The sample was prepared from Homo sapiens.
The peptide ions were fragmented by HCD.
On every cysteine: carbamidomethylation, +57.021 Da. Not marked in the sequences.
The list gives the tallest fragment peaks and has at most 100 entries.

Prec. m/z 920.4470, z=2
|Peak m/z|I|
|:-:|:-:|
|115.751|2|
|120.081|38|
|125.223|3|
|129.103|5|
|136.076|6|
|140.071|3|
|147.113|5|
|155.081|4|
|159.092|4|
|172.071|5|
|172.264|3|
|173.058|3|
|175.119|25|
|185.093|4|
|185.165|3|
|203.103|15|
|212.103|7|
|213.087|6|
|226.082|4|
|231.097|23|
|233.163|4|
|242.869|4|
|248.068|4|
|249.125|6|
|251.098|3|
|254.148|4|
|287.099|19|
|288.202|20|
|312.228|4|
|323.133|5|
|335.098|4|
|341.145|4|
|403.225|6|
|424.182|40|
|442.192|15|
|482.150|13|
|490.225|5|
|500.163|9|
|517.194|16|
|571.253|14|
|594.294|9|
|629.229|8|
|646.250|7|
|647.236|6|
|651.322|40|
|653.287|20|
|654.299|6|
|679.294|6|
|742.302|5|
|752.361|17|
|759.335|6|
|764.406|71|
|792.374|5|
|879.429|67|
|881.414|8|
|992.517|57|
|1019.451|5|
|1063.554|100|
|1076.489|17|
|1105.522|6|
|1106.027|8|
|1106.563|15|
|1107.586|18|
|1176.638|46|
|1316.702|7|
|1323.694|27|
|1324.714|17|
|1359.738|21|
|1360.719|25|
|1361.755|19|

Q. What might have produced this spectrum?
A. TENGDFLALDLGGTNFR
Match probability: 99%
Other contenders: -

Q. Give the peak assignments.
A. y_10 1063.554; y_7 764.406; y_8 879.429; y_9 992.517; y_11 1176.638; y_6 651.322; F immonium 120.081; y_1 175.119; b_2 231.097; internal NGD 287.099; b_10 1076.489; b_5 517.194; a_2 203.103; y_5 594.294; b_5-NH3 500.163; b_6-H2O 646.250; b_6-NH3 647.236; b_7-H2O 759.335; b_2-H2O 213.087; internal NG 172.071

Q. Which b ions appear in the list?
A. b2, b5 and b10.

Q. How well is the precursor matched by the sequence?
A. The deviation from the calculated m/z of 920.4472 is -0.2 ppm.

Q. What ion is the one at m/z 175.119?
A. You are looking at y_1 at m/z 175.119, which corresponds to the last residue (R), charge 1+.